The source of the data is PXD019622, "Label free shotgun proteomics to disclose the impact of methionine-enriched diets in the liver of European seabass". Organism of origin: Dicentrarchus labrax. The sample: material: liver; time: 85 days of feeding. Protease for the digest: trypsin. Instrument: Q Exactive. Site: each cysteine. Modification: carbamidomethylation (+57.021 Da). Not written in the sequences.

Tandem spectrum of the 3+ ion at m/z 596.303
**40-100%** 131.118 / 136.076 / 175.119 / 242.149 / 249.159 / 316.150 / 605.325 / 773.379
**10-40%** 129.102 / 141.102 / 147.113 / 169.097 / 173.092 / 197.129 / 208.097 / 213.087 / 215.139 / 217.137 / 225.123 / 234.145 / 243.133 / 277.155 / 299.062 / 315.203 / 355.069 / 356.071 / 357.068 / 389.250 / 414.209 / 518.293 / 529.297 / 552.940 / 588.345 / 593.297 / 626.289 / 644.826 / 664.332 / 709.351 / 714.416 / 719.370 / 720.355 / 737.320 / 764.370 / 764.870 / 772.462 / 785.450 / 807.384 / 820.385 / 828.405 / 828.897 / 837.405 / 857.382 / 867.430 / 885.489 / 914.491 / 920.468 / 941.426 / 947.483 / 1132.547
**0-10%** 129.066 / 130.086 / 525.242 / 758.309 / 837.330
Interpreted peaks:
mz,ion
175.12,y1 +R
389.25,y3 +LT
518.29,y4 +E
605.33,y5 +S
720.36,y6 +D
807.38,y7 +S
920.47,y8 +L
1132.55,y10 +PD
644.83,y11 2+ +R
709.35,y12 2+ +E
773.38,y13 2+ +Q
837.41,y14 2+ +Q
242.15,b2 +LQ
867.43,b7
764.37,y13-H2O 2+
764.87,y13-NH3 2+
828.41,y14-H2O 2+
828.90,y14-NH3 2+
225.12,b2-NH3
197.13,int. LT-H2O
213.09,int. PD
215.14,int. LT
243.13,int. EL
316.15,int. DLS
414.21,int. QER
Top candidate: LQQERPDLSDSELTR 99%
Modified residues: none | Calculated monoisotopic mass: 1785.8857 Da | Explained intensity: 49% | Bond coverage: 12 of 14 | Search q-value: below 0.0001 | Species: Dicentrarchus labrax | Precursor neutral mass: 1785.887 Da | Order not shown by the fragments: P6-D7, L13-T14